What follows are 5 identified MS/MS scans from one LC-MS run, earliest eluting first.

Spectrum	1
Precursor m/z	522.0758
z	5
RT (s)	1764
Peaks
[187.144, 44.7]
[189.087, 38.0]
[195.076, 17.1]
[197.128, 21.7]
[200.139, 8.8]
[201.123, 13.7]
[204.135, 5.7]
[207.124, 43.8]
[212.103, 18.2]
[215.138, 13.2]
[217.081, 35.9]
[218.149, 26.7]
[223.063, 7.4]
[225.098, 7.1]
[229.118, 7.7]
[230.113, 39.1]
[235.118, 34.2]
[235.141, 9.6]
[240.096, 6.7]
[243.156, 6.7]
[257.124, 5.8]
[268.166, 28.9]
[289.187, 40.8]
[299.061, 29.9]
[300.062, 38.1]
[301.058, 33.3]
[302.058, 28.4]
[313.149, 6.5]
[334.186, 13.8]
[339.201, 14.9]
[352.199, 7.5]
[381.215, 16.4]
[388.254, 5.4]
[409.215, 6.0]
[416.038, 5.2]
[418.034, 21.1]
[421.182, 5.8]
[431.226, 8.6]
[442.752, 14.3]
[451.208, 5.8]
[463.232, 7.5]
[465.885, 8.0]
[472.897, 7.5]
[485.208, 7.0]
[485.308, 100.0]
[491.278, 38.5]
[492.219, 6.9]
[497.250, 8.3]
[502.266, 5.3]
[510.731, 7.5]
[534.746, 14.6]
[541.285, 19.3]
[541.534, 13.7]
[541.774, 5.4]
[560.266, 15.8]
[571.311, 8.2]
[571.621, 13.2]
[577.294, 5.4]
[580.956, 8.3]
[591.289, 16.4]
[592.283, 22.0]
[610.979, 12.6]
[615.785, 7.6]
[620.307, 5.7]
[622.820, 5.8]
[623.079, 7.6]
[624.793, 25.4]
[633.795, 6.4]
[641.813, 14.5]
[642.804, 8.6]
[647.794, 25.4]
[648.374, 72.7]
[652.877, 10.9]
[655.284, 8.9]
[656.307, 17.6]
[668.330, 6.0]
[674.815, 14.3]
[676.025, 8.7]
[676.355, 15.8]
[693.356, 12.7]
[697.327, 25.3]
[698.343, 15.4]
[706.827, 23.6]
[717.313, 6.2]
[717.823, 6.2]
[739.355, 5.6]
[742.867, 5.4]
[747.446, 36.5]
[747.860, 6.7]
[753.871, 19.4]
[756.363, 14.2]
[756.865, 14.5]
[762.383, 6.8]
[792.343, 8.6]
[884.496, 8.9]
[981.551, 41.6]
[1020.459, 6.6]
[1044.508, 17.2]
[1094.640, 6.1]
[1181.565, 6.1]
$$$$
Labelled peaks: y2 218.15, y3 289.19, y4 388.25, y5 485.31, y5^2 243.16, y6 648.37, y7 747.45, y8 884.50, y8^2 442.75, y9 981.55, y9^2 491.28, y10 1094.64, b2 230.11, b6 668.33, b11^2 642.80, b12^2 706.83, b13^2 756.36, b16^3 620.31, y2-H2O 200.14, y2-NH3 201.12, y12-NH3^2 652.88, b2-H2O 212.10, b3-H2O 313.15, b11-H2O^2 633.80, b13-NH3^2 747.86, int(PVA) 268.17, int(PHV) 334.19, int(PVAA) 339.20, int(TIH) 352.20, int(YPVA) 431.23, int(PHVY) 497.25, b13^2 M+1 756.87
Interpretation: TQTIHSTYSHQQVIPHVYPVAAK picked at isotope +1 [probable, 90%]

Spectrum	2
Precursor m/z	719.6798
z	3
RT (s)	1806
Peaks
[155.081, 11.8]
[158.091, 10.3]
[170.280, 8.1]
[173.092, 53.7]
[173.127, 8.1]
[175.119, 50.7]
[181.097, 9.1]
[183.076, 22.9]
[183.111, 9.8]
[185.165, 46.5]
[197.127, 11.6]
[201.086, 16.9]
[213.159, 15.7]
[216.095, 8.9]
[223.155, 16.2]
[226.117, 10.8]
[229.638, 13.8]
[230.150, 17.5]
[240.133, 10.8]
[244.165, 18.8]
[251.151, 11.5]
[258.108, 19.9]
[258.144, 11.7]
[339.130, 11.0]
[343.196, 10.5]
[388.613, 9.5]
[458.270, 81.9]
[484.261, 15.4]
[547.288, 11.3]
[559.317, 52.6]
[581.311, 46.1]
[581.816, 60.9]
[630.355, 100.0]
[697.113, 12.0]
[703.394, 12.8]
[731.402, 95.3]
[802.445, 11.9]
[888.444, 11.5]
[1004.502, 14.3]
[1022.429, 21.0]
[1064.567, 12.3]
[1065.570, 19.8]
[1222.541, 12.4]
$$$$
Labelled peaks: y1 175.12, y4 458.27, y4^2 229.64, y5 559.32, y6 630.36, y7 731.40, y8 802.45, b2 201.09, b3 258.11, y1-NH3 158.09, b2-H2O 183.08, b12-H2O 1222.54, a2 173.09, int(SQ) 216.10, int(GLS-H2O) 240.13, int(GLS) 258.14
Interpretation: EAGLSQSHDDLSNATATPSVR picked at isotope +1 [probable, 85%]

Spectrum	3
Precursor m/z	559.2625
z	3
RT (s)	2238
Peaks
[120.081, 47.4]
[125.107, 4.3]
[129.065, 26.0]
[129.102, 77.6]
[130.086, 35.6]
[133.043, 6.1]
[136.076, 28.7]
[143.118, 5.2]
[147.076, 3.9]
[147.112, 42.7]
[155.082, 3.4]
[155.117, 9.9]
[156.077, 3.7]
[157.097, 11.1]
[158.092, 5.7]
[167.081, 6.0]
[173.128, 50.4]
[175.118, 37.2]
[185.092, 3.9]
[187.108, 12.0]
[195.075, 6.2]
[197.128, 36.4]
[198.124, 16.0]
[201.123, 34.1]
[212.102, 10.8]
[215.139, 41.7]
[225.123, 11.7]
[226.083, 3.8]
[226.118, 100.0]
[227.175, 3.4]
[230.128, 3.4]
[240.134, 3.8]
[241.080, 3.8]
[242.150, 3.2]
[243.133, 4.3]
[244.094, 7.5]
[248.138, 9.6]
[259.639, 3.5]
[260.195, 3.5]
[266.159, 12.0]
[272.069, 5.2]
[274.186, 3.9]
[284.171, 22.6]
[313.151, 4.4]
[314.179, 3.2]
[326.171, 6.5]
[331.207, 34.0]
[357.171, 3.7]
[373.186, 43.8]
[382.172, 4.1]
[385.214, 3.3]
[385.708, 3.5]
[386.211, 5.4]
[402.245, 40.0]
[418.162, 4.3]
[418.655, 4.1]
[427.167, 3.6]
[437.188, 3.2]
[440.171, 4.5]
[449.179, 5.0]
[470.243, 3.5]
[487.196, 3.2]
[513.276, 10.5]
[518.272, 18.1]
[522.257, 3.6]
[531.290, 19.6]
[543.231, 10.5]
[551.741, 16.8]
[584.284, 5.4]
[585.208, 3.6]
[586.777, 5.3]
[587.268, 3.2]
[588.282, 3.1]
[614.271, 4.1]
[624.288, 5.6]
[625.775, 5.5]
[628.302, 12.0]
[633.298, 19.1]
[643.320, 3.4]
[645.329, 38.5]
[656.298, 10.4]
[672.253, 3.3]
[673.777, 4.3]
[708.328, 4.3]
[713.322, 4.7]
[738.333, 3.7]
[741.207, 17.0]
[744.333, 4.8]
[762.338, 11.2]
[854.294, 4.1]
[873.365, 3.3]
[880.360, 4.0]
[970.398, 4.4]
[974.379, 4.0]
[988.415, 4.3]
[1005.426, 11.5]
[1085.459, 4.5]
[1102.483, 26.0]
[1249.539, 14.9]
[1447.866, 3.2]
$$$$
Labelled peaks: y1 147.11, y2 284.17, y4 518.27, y4^2 259.64, y5 633.30, y6 762.34, y8 1005.43, y9 1102.48, y9^2 551.74, y10 1249.54, b2 201.12, y1-H2O 129.10, y1-NH3 130.09, y2-H2O 266.16, y6-H2O 744.33, y7-H2O 873.37, y7-H2O^2 437.19, y9-NH3 1085.46, y9-NH3^2 543.23, a2 173.13, int(SPQ) 313.15, int(PQF) 373.19, int(PQFPN) 584.28, int(PQFPNE) 713.32, Imm-F 120.08
Interpretation: LSPQFPNEEDSFHK picked at isotope +1 [probable, 90%]

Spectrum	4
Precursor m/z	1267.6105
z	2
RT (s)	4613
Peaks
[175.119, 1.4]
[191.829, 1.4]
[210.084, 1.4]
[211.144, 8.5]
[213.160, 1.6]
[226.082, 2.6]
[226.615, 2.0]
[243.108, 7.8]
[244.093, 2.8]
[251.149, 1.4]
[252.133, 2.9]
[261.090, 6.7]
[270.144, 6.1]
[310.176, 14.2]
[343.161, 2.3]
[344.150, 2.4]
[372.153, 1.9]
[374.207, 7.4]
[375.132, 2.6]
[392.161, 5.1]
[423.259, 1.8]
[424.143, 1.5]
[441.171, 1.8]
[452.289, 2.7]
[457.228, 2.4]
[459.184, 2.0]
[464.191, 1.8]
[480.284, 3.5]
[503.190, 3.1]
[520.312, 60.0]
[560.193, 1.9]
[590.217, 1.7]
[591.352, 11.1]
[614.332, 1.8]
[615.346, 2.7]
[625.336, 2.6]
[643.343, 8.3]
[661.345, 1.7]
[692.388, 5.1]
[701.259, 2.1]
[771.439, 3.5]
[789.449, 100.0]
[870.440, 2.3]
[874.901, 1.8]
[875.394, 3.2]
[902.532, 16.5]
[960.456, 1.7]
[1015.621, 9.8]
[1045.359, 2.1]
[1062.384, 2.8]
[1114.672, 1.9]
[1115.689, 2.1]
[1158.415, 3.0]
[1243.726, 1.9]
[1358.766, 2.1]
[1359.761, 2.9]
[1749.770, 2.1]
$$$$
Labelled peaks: y2 310.18, y3 423.26, y4 520.31, y5 591.35, y6 692.39, y7 789.45, y8 902.53, y9 1015.62, y10 1114.67, y11 1243.73, y12 1358.77, b2 261.09, b3 375.13, b4 503.19, b5 590.22, b9 1062.38, y7-H2O 771.44, b6-H2O 701.26, b9-NH3 1045.36, int(IP) 211.14, int(VI) 213.16, int(EN-H2O) 226.08, int(NQ) 243.11, int(EN) 244.09, int(PTA-H2O) 252.13, int(PTA) 270.14, int(NDI) 343.16, int(ENQ) 372.15, int(PLY) 374.21, int(IDEV) 457.23, int(ENQS) 459.18, int(PTAPLY) 643.34, y12 M+1 1359.76
Interpretation: MENQSENNDIDEVIIPTAPLYK picked at isotope +1 [probable, 90%]

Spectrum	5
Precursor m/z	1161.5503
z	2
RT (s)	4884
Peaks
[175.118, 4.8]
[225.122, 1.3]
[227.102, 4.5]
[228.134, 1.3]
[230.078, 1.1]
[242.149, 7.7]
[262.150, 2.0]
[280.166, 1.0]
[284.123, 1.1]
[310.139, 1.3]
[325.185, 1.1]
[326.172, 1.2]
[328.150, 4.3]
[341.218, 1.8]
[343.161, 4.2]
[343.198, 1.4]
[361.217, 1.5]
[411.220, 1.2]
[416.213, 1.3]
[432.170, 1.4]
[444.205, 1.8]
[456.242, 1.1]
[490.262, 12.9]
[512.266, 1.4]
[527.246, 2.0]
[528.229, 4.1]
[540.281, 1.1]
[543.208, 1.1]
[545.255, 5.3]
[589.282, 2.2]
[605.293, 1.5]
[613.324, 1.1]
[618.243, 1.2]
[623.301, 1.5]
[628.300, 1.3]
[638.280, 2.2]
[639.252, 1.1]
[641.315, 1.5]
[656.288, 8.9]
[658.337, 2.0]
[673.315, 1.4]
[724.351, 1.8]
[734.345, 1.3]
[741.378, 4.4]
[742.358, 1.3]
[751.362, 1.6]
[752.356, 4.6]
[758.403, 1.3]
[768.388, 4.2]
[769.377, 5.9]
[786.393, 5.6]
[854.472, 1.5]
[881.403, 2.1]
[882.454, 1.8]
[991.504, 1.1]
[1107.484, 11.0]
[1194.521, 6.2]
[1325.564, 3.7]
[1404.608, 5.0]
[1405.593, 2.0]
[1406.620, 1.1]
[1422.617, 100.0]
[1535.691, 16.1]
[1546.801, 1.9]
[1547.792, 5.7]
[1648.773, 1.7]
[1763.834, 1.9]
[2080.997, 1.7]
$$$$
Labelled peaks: y1 175.12, y2 262.15, y3 361.22, y4 490.26, y5 605.29, y6 752.36, y7 881.40, y9 1107.48, y10 1194.52, y11 1325.56, y12 1422.62, y13 1535.69, y14 1648.77, b2 242.15, b3 343.20, b6 673.32, b7 786.39, y6-H2O 734.35, y12-H2O 1404.61, y12-NH3 1405.59, b2-NH3 225.12, b3-H2O 325.19, b3-NH3 326.17, b6-NH3 656.29, b7-H2O 768.39, b7-NH3 769.38, b8-NH3 882.45, a7 758.40, int(PE) 227.10, int(NL) 228.13, int(DN) 230.08, int(NLL) 341.22, int(DNL) 343.16, int(TTDN) 432.17, int(TDNL) 444.21, int(DNLL) 456.24, int(PEEFD) 618.24
Interpretation: LQTTDNLLPMSPEEFDEVSR picked at isotope +1 [probable, 90%]

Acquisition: The sample comes from Homo sapiens. Leukocyte subsets isolated from blood by positive magnetic enrichment of CD14, CD4, CD8, CD19 and CD56; quantitative proteome analysis by LC-MS/MS on a Q Exactive. Experimental condition: clinical group: rheumatoid arthritis; material: CD56+ NK cells; treatment: tocilizumab; time: 4 months; method: LC-MS/MS Q Exactive. Protein cleavage by trypsin. Precursor fragmentation: HCD.